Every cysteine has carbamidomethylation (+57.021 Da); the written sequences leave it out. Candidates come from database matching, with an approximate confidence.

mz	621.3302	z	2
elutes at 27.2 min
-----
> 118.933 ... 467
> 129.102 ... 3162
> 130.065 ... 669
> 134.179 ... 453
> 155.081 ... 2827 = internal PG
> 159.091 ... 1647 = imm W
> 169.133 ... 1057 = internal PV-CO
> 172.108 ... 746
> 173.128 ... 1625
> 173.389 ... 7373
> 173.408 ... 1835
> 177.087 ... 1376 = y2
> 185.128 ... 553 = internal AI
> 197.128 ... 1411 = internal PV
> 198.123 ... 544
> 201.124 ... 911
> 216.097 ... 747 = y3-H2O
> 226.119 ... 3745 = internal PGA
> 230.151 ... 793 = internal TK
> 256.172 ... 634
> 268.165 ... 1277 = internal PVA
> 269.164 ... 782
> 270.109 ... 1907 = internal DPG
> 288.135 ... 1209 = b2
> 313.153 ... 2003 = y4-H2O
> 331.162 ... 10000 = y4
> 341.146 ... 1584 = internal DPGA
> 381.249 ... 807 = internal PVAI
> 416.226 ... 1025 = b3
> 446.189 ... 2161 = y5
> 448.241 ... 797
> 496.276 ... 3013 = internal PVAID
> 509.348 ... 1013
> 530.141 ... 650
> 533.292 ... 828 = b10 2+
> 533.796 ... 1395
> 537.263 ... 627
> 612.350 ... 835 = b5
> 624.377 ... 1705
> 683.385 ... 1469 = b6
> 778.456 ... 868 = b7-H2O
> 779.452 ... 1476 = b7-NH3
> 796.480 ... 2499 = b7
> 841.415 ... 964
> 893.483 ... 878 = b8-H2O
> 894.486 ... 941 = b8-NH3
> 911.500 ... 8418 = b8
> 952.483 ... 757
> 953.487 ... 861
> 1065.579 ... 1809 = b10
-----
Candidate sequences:
1. WTKPVAIDPGAS (confidence 0.99)
Modified residues: none | Calculated monoisotopic mass: 1240.6452 Da | Mass error: +0.5 ppm | Matched intensity: 68% | Cleavages seen: 7 of 11 | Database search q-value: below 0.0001 | From protein: Outer membrane protein assembly factor BamB (FEAC_29150, A0A0D8FPZ5) | Measured neutral mass: 1240.646 Da | Specificity: one end was not made by the enzyme | Order not fixed by the main ion series: W1-T2, P4-V5, P9-G10, A11-S12

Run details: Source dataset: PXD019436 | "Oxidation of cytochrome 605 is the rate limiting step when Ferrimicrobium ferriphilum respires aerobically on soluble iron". Material from Ferrimicrobium acidiphilum DSM 19497 was analysed. Sample details: run type: fraction series; strain: DSM 19497; material: cells; fraction: basic reverse phase fraction 08. For digestion, trypsin was used. Instrument: Orbitrap Fusion (fragmentation by HCD).